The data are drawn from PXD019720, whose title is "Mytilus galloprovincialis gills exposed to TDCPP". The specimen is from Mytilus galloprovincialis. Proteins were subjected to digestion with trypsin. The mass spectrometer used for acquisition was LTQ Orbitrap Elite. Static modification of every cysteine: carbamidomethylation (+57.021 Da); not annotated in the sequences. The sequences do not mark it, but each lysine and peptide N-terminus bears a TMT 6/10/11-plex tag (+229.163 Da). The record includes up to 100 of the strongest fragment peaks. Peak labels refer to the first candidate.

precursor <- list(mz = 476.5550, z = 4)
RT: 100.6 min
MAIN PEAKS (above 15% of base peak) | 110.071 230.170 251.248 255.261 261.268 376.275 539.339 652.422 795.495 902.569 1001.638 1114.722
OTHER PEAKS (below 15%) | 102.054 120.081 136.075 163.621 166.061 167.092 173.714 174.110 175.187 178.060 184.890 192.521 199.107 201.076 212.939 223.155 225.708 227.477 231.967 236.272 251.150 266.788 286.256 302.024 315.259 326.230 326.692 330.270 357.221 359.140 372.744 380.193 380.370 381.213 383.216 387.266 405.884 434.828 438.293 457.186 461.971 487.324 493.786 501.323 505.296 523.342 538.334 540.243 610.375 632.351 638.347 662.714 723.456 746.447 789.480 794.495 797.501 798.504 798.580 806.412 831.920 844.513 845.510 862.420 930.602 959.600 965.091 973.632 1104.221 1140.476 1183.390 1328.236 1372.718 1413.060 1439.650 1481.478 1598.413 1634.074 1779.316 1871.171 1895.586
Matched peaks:
immonium E 102.054
immonium H 110.071
immonium Y 136.075
internal LH-CO 223.155
tag ion 230.170
internal LH 251.150
y1+ 376.275
b3++ 387.266
b5++ 501.323
y2+ 539.339
y3+ 652.422
y4+ 789.480
b4+ 902.569
b5+ 1001.638
b6+ 1114.722
Proposed peptides:
1. KSVEVLHIYK (confidence 0.99)
Modified residues: only the fixed ones; Molecular formula: C81[13C]12H154N17[15N]3O21; Calculated monoisotopic mass: 1902.1911 Da; Mass error: -0.1 ppm; Matched intensity: 56%; Neutral mass: 1902.191 Da